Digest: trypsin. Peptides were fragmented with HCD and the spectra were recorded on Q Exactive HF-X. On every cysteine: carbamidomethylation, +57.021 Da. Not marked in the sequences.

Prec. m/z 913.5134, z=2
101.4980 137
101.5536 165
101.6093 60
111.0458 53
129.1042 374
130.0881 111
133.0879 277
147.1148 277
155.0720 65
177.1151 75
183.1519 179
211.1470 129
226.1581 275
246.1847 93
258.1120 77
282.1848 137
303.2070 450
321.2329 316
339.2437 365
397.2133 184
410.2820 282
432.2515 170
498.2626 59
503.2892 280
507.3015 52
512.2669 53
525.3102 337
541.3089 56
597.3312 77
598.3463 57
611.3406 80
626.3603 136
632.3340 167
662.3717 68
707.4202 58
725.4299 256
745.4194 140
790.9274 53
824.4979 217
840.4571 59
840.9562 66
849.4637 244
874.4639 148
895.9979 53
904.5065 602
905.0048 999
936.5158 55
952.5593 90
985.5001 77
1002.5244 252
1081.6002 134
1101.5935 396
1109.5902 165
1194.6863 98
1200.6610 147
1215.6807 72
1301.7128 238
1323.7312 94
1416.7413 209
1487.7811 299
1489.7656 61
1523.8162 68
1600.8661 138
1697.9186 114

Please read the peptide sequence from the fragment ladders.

The neutral mass calculated from the precursor m/z 913.5134 and charge 2+ is 1825.012 Da.

The y ladder begins at 19.018 (water plus a proton) and is read from the C-terminus:
y1 147.1148: +128.0970 = K
y2 246.1847: +99.0699 = V
y3 303.2070: +57.0223 = G
y4 432.2515: +129.0445 = E
y5 503.2892: +71.0377 = A
y6 632.3340: +129.0448 = E
y7 745.4194: +113.0854 = L/I
y8 874.4639: +129.0445 = E
y9 1002.5244: +128.0605 = Q
y10 1101.5935: +99.0691 = V
y11 1200.6610: +99.0675 = V
y12 1301.7128: +101.0518 = T
y13 1416.7413: +115.0285 = D
y14 1487.7811: +71.0398 = A
y15 1600.8661: +113.0850 = L/I
y16 1697.9186: +97.0525 = P
End of the y ladder to MH+: 128.10 = K

The b ions, taken from the N-terminus, build up from a proton (1.007):
b2 226.1581: +225.1508 = a gap that fits K + P (order open)
b3 339.2437: +113.0856 = L/I
b4 410.2820: +71.0383 = A
b5 525.3102: +115.0282 = D
b6 626.3603: +101.0501 = T
b7 725.4299: +99.0696 = V
b8 824.4979: +99.0680 = V
b9 952.5593: +128.0614 = Q
b10 1081.6002: +129.0409 = E
b11 1194.6863: +113.0861 = L/I
b12 1323.7312: +129.0449 = E
b14 1523.8162: +200.0850 = a gap that fits A + E (order open)
End of the b ladder to MH+ - H2O: 284.19 = a gap that fits K + R (order open)

Spectrum assigned to KPIADTVVQEIEAEGVK (calc. 1824.983 Da). Note that the steps do not separate L from I.

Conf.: 0.99
Fragment ions: prec-NH3²⁺ = 905.00 | prec-H2O²⁺ = 904.51 | y(3) = 303.21 | y(10) = 1101.59 | y(1)-H2O = 129.10 | b(3) = 339.24 | b(5) = 525.31 | b(3)-H2O = 321.23 | y(14) = 1487.78 | b(4) = 410.28 | y(5) = 503.29 | y(1) = 147.11 | b(2) = 226.16 | b(7) = 725.43 | y(9) = 1002.52 | y(16)²⁺ = 849.46 | y(12) = 1301.71 | b(8) = 824.50 | y(13) = 1416.74 | internal PIAD = 397.21 | internal PI-CO = 183.15 | y(4) = 432.25 | y(6) = 632.33 | y(8) = 874.46 | y(11) = 1200.66 | y(7) = 745.42 | y(15) = 1600.87 | internal PIA = 282.18 | b(6) = 626.36 | b(10) = 1081.60 | internal PI = 211.15 | y(16) = 1697.92 | y(1)-NH3 = 130.09 | b(11) = 1194.69 | b(12) = 1323.73 | y(2) = 246.18 | b(9) = 952.56 | internal PIADTV = 597.33 | y(9)-NH3 = 985.50 | internal QE = 258.11 | b(14) = 1523.82 | b(12)²⁺ = 662.37 | y(16)-NH3²⁺ = 840.96 | internal PIADT = 498.26 | b(16)²⁺ = 840.46 | b(7)-H2O = 707.42 | b(10)²⁺ = 541.31 | b(15)²⁺ = 790.93 | b(5)-H2O = 507.30